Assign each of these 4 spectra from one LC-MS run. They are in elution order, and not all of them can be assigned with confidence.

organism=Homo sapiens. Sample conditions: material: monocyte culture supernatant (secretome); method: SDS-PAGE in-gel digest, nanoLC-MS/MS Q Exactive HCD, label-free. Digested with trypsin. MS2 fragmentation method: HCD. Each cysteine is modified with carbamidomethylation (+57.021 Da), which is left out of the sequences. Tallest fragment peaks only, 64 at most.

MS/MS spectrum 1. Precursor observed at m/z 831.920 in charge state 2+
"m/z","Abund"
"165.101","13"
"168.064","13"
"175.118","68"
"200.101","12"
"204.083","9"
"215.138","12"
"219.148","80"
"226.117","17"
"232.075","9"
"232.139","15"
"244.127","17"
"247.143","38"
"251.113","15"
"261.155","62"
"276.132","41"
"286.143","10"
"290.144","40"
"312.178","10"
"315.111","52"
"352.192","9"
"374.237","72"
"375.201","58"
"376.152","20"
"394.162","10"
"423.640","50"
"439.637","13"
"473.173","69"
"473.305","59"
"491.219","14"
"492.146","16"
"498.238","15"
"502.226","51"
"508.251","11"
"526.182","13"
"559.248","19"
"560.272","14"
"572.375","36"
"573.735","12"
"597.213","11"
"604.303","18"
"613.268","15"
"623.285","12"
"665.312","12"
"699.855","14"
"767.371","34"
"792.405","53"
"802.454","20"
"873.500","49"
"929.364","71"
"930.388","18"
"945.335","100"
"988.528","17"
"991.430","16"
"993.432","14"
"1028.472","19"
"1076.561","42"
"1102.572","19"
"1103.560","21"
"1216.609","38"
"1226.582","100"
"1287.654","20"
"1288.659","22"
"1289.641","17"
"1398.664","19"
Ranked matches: {"VFQANNDATEVVLNK as its M+1 isotope": "about even, 55%", "VFQ(deam)ANNDATEVVLNK": "less likely, 35%"}
Protein match: Neuropilin-2 (NRP2, O60462) | Position in protein: 383-397 | Protein's organism: Homo sapiens
Fragment matches under the best match: y2+ = 261.155, y3+ = 374.237, y4+ = 473.305, y5+ = 572.375, y8+ = 873.500, y9+ = 988.528, y10+ = 1102.572, y11+ = 1216.609, y12+ = 1287.654, b2+ = 247.143, b3+ = 375.201, y2-NH3+ = 244.127, a2+ = 219.148, y12+ isotope = 1288.659

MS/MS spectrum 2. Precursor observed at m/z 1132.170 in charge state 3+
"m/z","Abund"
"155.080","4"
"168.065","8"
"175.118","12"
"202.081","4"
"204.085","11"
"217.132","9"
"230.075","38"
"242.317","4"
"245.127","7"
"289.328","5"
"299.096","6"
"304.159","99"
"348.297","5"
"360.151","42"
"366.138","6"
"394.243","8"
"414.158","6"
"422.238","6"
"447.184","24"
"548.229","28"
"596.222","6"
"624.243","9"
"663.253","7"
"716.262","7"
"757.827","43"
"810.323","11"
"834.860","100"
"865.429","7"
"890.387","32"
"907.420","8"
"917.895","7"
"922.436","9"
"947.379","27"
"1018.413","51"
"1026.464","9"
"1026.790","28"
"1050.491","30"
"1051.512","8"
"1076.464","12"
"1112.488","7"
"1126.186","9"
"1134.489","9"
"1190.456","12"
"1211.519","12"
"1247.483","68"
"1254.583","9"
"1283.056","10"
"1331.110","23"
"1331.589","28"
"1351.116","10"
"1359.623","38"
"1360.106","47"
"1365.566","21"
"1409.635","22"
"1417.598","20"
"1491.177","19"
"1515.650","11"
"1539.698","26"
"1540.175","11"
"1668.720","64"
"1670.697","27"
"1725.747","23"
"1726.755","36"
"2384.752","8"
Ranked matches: {"DNSPFDGPGGNLAHAFQPGPGIGGDAHFDEDER as its M+1 isotope": "more likely than not, 80%", "DNSPFDGPGGNLAHAFQ(deam)PGPGIGGDAHFDEDER": "less likely, 5%", "DNSPFDGPGGN(deam)LAHAFQPGPGIGGDAHFDEDER": "less likely, 5%"}
Protein match: Interstitial collagenase (MMP1, P03956) | Position in protein: 170-202 | Protein's organism: Homo sapiens
Fragment matches under the best match: y1+ = 175.118, y2+ = 304.159, y4+ = 548.229, y5+ = 663.253, y6+ = 810.323, y7+ = 947.379, y8+ = 1018.413, y10+ = 1190.456, y11+ = 1247.483, y11++ = 624.243, y13+ = 1417.598, y14++ = 757.827, y16+ = 1668.720, y16++ = 834.860, y20++ = 1076.464, y26++ = 1331.110, y27++ = 1359.623, b2+ = 230.075, b4+ = 414.158, b17+ = 1725.747, y17-NH3++ = 890.387, y27-NH3++ = 1351.116, b3-H2O+ = 299.096, a2+ = 202.081, GP internal = 155.080, PF-CO internal = 217.132, PF internal = 245.127, PFD internal = 360.151, PGPGI internal = 422.238, SPFD internal = 447.184, b17+ isotope = 1726.755

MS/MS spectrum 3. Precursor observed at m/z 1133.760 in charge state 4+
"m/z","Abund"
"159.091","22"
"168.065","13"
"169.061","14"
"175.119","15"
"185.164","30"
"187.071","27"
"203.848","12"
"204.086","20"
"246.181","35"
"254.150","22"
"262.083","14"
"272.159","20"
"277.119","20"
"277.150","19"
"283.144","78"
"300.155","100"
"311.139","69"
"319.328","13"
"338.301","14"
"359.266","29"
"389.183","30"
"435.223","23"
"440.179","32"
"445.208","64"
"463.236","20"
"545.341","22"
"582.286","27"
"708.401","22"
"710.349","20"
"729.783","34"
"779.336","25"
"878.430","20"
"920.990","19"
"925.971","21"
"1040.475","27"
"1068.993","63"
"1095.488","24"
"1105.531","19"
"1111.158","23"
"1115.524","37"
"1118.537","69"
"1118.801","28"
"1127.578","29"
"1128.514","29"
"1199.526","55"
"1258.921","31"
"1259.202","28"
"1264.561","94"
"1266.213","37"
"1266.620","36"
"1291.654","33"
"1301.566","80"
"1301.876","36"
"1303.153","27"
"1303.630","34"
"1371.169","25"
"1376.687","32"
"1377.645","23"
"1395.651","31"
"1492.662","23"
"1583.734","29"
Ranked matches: {"EGIYFEPDCSSEDM(ox)DHGVLVVGYGFESTESDNNKYWLVK": "highly likely, 90%"}
Theoretical neutral mass: 4530.9784 Da | Cleavages seen: 10 of 38 | Protein match: Procathepsin L (CTSL, P07711) | Position in protein: 261-299 | Protein's organism: Homo sapiens | Residues whose order the peaks leave open: E1-G2, Y4-D15, H16-V20, Y23-K34, V38-K39
Fragment matches: y2+ = 246.181, y3+ = 359.266, y4+ = 545.341, y5+ = 708.401, y17++ = 1040.475, y18++ = 1068.993, y19++ = 1118.537, y24++ = 1371.169, b2+ = 187.071, b3+ = 300.155, b2-H2O+ = 169.061, b4-H2O+ = 445.208, a3+ = 272.159, YFE internal = 440.179, YWL internal = 463.236, imm W = 159.091

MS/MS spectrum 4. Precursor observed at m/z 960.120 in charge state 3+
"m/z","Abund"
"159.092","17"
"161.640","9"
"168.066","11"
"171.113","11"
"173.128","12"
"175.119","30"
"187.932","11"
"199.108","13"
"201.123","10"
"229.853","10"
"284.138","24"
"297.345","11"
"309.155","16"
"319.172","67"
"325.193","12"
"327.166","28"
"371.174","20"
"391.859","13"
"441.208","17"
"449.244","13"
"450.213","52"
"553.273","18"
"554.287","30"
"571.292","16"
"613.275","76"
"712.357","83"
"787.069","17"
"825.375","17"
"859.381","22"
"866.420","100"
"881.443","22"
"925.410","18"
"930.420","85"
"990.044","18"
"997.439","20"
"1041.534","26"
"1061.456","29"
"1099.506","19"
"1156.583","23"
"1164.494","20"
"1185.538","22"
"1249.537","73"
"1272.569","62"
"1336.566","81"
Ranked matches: {"ASPTQNLFLSPWSISSTMAM(ox)VYMGSR": "highly likely, 90%"}
Theoretical neutral mass: 2877.3500 Da | Cleavages seen: 10 of 25 | Protein match: Plasminogen activator inhibitor 2 (SERPINB2, P05120) | Position in protein: 22-47 | Protein's organism: Homo sapiens | Residues whose order the peaks leave open: A1-L7, F8-I14, S16-T17, M20-V21, G24-S25
Fragment matches: y1+ = 175.119, y3+ = 319.172, y4+ = 450.213, y5+ = 613.275, y7+ = 859.381, y8+ = 930.420, y9+ = 1061.456, y11+ = 1249.537, y12+ = 1336.566, b7+ = 712.357, y8-CH4SO+ = 866.420, y11-CH4SO+ = 1185.538, y12-CH4SO+ = 1272.569, b10-H2O+ = 1041.534, PT-CO internal = 171.113, LS-CO internal = 173.128, PT internal = 199.108, LS internal = 201.123, PW internal = 284.138, PTQ-H2O internal = 309.155, PTQ internal = 327.166, PTQN internal = 441.208, imm W = 159.092